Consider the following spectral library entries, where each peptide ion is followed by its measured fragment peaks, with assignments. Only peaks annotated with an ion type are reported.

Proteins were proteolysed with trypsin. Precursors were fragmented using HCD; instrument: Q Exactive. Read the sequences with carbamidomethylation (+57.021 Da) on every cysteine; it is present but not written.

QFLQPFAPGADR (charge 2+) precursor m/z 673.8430
101.071	14	a1
120.080	17	immonium F
155.081	4	internal-PG
175.118	20	y1
242.148	12	internal-LQ
248.138	17	a2
258.122	9	b2-H2O
276.133	22	b2
371.206	7	b3-H2O
372.188	12	b3-NH3
389.216	24	b3
415.709	9	y8++
470.734	5	y9-H2O++
498.229	3	y5-NH3
499.264	12	b4-H2O
515.254	24	y5
517.272	6	b4
586.290	8	y6
664.838	22	precursor-H2O++
733.357	7	y7
830.411	100	y8
940.454	2	y9-H2O
941.447	7	y9-NH3
958.469	15	y9
1071.552	12	y10
Confidence: 0.99

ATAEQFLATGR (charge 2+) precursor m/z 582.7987
84.045	7	immonium E-H2O
86.097	100	immonium L/I
101.071	12	immonium Q
102.055	2	immonium E
120.080	10	immonium F
141.065	8	internal-TG-H2O
145.096	19	a2
155.081	24	b2-H2O
159.076	10	internal-TG
173.091	26	b2
175.118	16	y1
185.127	3	internal-LA
201.086	16	internal-AE
226.118	25	b3-H2O
232.140	12	y2
240.097	5	internal-EQ-H2O
244.128	5	b3
258.108	2	internal-EQ
302.133	2	internal-TAE
329.144	9	internal-AEQ
333.187	18	y3
355.161	3	b4-H2O
373.171	8	b4
387.712	5	y7-H2O++
404.223	40	y4
501.226	2	b5
517.306	38	y5
664.375	48	y6
792.432	44	y7
903.456	5	y8-H2O
921.474	24	y8
992.511	27	y9
Confidence: 0.90

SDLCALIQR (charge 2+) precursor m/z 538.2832
84.045	6	immonium Q-NH3
86.097	100	immonium L/I
88.040	4	immonium D
101.071	7	immonium Q
112.087	2	immonium R-NH3
133.043	8	immonium C(cam)
158.092	3	y1-NH3
175.071	6	a2
175.118	21	y1
201.123	11	internal-DL-CO
203.065	10	b2
229.116	3	internal-DL
274.122	5	internal-LC
298.138	2	b3-H2O
303.176	9	y2
316.149	6	b3
345.158	4	internal-LCA
380.709	3	y6++
416.260	13	y3
437.252	3	y7++
529.345	15	y4
547.215	2	b5
600.380	32	y5
760.410	28	y6
873.492	7	y7
Confidence: 0.99

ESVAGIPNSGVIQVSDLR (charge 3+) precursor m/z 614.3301
143.117	10	internal-VA-CO
171.112	10	internal-VA
175.118	28	y1
185.164	26	internal-VI-CO
187.107	7	internal-SV
189.086	8	a2
199.071	12	b2-H2O
212.102	29	internal-PN
213.158	18	internal-VI
217.081	12	b2
228.134	10	internal-QV
242.149	22	internal-IQ
244.129	11	internal-SGV
288.202	100	y2
298.137	25	b3-H2O
299.134	18	internal-PNS
316.148	10	b3
350.194	11	y6-H2O++
356.155	14	internal-PNSG
369.175	24	b4-H2O
403.228	9	y3
426.196	37	b5-H2O
444.206	9	b5
455.221	36	internal-PNSGV
490.259	48	y4
539.278	27	b6-H2O
557.292	14	b6
568.308	15	internal-PNSGVI
589.328	73	y5
633.842	9	y12-H2O++
634.338	16	y12-NH3++
642.845	50	y12++
699.379	13	y13++
700.362	18	y6-NH3
717.384	90	y6
830.468	94	y7
912.440	12	b10
929.542	13	y8
986.557	19	y9
1073.593	20	y10
1187.629	7	y11
1284.688	8	y12
Confidence: 0.99